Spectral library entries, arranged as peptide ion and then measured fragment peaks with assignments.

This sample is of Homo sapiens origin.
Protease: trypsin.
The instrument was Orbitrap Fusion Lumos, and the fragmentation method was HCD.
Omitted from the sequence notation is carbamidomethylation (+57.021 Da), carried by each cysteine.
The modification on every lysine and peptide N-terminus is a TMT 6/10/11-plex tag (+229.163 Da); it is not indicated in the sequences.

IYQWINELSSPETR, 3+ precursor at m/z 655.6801
[110.071 42]
[120.081 113]
[132.080 28]
[136.075 90] <immonium Y>
[143.118 19]
[158.092 21] <y1-NH3>
[159.092 503] <immonium W>
[169.134 19]
[175.119 84] <y1>
[178.326 236]
[183.148 19]
[187.086 51]
[187.105 20]
[197.129 23]
[198.129 19]
[199.108 23] <int PE-CO>
[201.123 19] <int LS>
[213.087 19]
[215.138 28]
[216.098 50] <int NE-CO>
[225.122 21]
[226.082 95] <int NE-H2O>
[226.119 23]
[227.102 40] <int PE>
[228.134 47] <int IN>
[230.170 184] <cleaved tag>
[237.167 22]
[244.093 120] <int NE>
[251.635 36] <y4^2+>
[255.149 20]
[259.140 24] <y2-NH3>
[272.175 41]
[276.167 198] <y2>
[298.117 18]
[315.259 52] <a1>
[340.694 19]
[343.254 146] <b1>
[357.176 58] <int INE>
[376.276 117]
[386.258 24]
[388.222 39]
[396.731 45]
[402.218 31]
[408.275 24]
[410.731 47]
[433.297 25]
[447.311 19]
[467.223 23]
[473.329 153]
[475.342 27]
[485.235 115] <y4-NH3>
[502.262 154] <y4>
[506.317 232] <b2>
[523.343 81]
[572.267 18] <y5-NH3>
[588.816 90]
[589.296 220] <y5>
[606.380 82] <a3>
[620.353 20]
[633.372 65]
[634.375 999] <b3>
[640.301 26]
[647.416 25]
[658.305 19]
[676.326 687] <y6>
[679.402 23]
[691.396 67]
[722.449 29]
[760.421 22]
[767.467 18]
[775.431 23]
[776.473 54]
[777.151 23]
[789.408 375] <y7>
[792.460 154] <a4>
[803.430 36] <b4-NH3>
[804.478 65]
[820.454 804] <b4>
[848.173 26]
[848.508 61]
[848.831 25]
[854.498 19]
[888.512 21]
[891.188 31]
[900.441 30] <y8-H2O>
[905.544 33] <a5>
[918.450 148] <y8>
[933.538 240] <b5>
[934.528 50]
[997.473 20]
[1014.485 36] <y9-H2O>
[1015.472 94] <y9-NH3>
[1016.453 25]
[1019.574 21]
[1032.491 540] <y9>
[1043.447 44]
[1047.577 61] <b6>
[1145.558 41]
[1148.629 25] <a7>
[1176.619 85] <b7>
Estimated probability: 0.99

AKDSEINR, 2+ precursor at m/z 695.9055
[110.071 56]
[113.834 16]
[131.909 19]
[156.123 47]
[157.133 66]
[158.092 32] <y1-NH3>
[158.132 27]
[173.150 28]
[175.118 366] <y1>
[175.156 35]
[178.334 132]
[184.285 21]
[230.170 273] <cleaved tag>
[243.137 24]
[265.951 24]
[272.135 86] <y2-NH3>
[273.214 52] <a1>
[289.163 45] <y2>
[301.207 62] <b1>
[338.250 28]
[351.257 31]
[376.569 25]
[385.222 29] <y3-NH3>
[387.250 192]
[398.157 25]
[402.246 231] <y3>
[426.839 32]
[430.766 36] <b4^2+>
[481.290 71]
[495.288 204] <b5^2+>
[537.834 71]
[545.805 44] <y7^2+>
[551.829 83] <b6^2+>
[601.293 39] <y5-NH3>
[608.849 180] <b7^2+>
[609.343 69]
[609.832 48]
[617.361 101]
[617.853 204]
[618.322 838] <y5>
[618.845 50]
[657.371 75]
[658.464 45] <b2>
[664.890 51]
[665.892 285]
[674.894 79]
[678.883 106]
[680.894 43]
[686.900 334] <parent-H2O^2+>
[687.393 999] <parent-NH3^2+>
[716.333 28]
[733.350 60] <y6>
[773.492 634] <b3>
[860.530 70] <b4>
[961.564 74]
[975.475 32]
[976.477 77]
[989.562 199] <b5>
[1058.536 28]
[1061.570 41]
[1080.582 41]
[1090.604 69] <y7>
[1102.640 65] <b6>
[1106.550 32]
[1161.642 147]
[1175.626 42]
[1188.684 52]
[1201.646 31]
[1215.654 57]
[1216.674 339]
[1218.665 166]
[1232.685 98]
[1233.681 570]
[1265.649 34]
Estimated probability: 0.99

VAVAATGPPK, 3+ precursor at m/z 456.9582
[110.060 23]
[110.071 46]
[120.080 74]
[141.102 49]
[145.097 65]
[147.112 40]
[155.081 29]
[167.081 28]
[167.117 34]
[169.097 32]
[173.092 42]
[173.149 19]
[175.118 24]
[178.322 57]
[185.092 25]
[186.152 21]
[188.159 24]
[195.113 32]
[212.102 17]
[229.166 23]
[230.144 21]
[230.170 999] <cleaved tag>
[238.119 85]
[248.179 19]
[248.676 56]
[256.129 40]
[271.678 45]
[272.687 162]
[284.194 64]
[285.694 18] <y3^2+>
[298.194 20]
[307.197 24]
[313.244 94]
[316.218 63]
[321.213 360]
[330.271 79]
[344.214 170]
[355.725 22] <y5-H2O^2+>
[358.230 26]
[359.249 19] <y1-NH3>
[364.731 21] <y5^2+>
[366.245 26]
[369.740 93]
[374.758 18]
[375.271 15]
[376.277 301] <y1>
[381.215 21]
[386.261 72]
[399.257 21]
[413.254 21]
[413.310 22]
[414.260 42]
[415.277 41]
[416.275 55]
[429.303 56]
[430.275 79]
[441.303 173]
[442.301 30]
[447.314 148]
[448.785 47]
[459.314 109]
[469.296 21]
[473.329 89] <y2>
[480.798 83]
[484.296 22]
[487.304 25]
[494.796 161]
[516.333 40]
[524.317 78]
[529.306 42]
[532.369 16]
[538.313 113]
[542.373 38]
[543.362 23]
[544.367 577]
[548.367 19]
[552.364 16]
[560.362 42]
[569.376 18]
[570.380 269] <b4>
[587.372 26]
[588.354 28]
[597.847 58]
[598.894 20]
[603.404 99]
[606.331 25]
[611.850 15]
[613.387 33]
[631.399 134]
[641.420 490] <b5>
[684.424 28]
[685.400 16]
[730.468 23]
[738.473 217]
[740.429 15]
[756.338 15]
[756.460 31]
[757.459 62]
[758.470 91]
[918.503 16]
Estimated probability: 0.95

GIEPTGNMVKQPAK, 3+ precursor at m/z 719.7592
[110.071 137]
[136.075 163]
[157.133 32]
[171.113 37]
[173.149 63]
[175.119 109]
[175.156 53]
[178.332 388]
[185.092 39]
[186.153 35]
[188.160 58]
[230.170 999] <cleaved tag>
[230.196 44]
[248.180 50]
[256.131 47] <int PTG>
[259.197 45] <a1>
[261.154 33]
[278.017 46]
[287.193 172] <b1>
[313.245 33]
[332.194 54]
[367.231 33]
[372.283 143] <a2>
[376.277 324] <y1>
[400.279 212] <b2>
[443.234 33]
[447.316 98] <y2>
[457.231 61]
[466.299 51]
[471.351 33]
[485.333 39]
[486.327 71]
[501.324 96] <a3>
[509.307 38]
[515.349 143] <y5^2+>
[528.396 43]
[529.323 581] <b3>
[537.644 34]
[544.370 799] <y3>
[544.453 50]
[564.886 67] <y6^2+>
[565.383 71] <y6^2+ iso1>
[626.379 44] <b4>
[630.404 42] <y7^2+>
[630.901 43] <y7^2+ iso1>
[654.416 48] <y4-H2O>
[655.405 160] <y4-NH3>
[672.432 155] <y4>
[687.438 49] <y8^2+>
[705.106 38]
[705.425 87]
[713.755 44] <parent-H2O^3+>
[714.093 183] <parent-NH3^3+>
[714.426 309] <parent-NH3^3+ iso1>
[716.433 63]
[727.423 78] <b5>
[729.440 81]
[729.939 92]
[743.437 256] <b10^2+>
[743.938 342] <b10^2+ iso1>
[752.445 45]
[766.970 38]
[776.380 60]
[784.452 89] <b6>
[793.462 95]
[793.973 170]
[806.462 34] <y11-NH3^2+>
[807.467 266] <b11^2+>
[807.969 399] <b11^2+ iso1>
[814.989 359] <y11^2+>
[815.493 526] <y11^2+ iso1>
[870.504 59] <y12-H2O^2+>
[877.510 57]
[879.509 59] <y12^2+>
[880.016 120] <y12^2+ iso1>
[891.993 54]
[898.496 232] <b7>
[901.018 59]
[923.524 40]
[964.568 72]
[965.065 199]
[992.083 44]
[992.573 104]
[993.077 178]
[1000.583 271]
[1001.089 825]
[1016.018 64]
[1029.508 61]
[1029.703 101] <y5>
[1030.692 98]
[1085.603 81]
[1128.606 105] <b9>
[1129.605 114] <b9 iso1>
[1281.705 67]
[1283.737 46]
[1329.762 46]
[1400.814 42]
[1458.812 68]
[1473.856 59]
[1474.850 66]
Estimated probability: 0.99